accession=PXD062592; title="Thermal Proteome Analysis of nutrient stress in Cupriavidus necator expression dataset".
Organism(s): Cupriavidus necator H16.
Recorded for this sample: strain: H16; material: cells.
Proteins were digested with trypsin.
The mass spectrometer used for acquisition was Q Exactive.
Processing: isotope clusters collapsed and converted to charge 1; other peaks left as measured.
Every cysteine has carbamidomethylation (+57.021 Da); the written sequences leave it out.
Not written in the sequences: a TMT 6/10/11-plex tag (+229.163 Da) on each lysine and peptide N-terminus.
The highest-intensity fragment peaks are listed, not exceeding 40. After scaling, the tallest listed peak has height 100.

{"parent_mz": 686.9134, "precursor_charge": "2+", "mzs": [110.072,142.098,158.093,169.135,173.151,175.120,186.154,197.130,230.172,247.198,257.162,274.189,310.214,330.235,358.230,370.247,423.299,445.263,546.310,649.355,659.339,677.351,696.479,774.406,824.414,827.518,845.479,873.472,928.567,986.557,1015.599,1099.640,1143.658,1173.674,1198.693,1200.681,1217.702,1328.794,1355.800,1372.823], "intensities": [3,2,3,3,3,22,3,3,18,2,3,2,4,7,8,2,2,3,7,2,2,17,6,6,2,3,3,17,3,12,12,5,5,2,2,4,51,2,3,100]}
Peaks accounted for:
y1-NH3	158.093
y1	175.120
intact tag	230.172
y2-NH3	257.162
y2	274.189
int(PVL)	310.214
a1	330.235
b1	358.230
y3-NH3	370.247
int(PVLL)	423.299
b2	445.263
b3	546.310
a4	649.355
b4-H2O	659.339
b4	677.351
y6	696.479
b5	774.406
y7	827.518
a6	845.479
b6	873.472
y8	928.567
b7	986.557
y9	1015.599
b8	1099.640
precursor	1372.823
Top candidate: QSTMPVLLVR
Estimated probability: 99%
Theoretical neutral mass: 1371.8111 Da; Error: +0.8 ppm; Intensity explained: 75%; Cleavages seen: 9 of 9; From protein: Universal stress protein (H16_A3519, Q0K5Z3); Location: 141-150; Protein's organism: Cupriavidus necator; Neutral mass: 1371.812 Da; Residues whose order the peaks leave open: none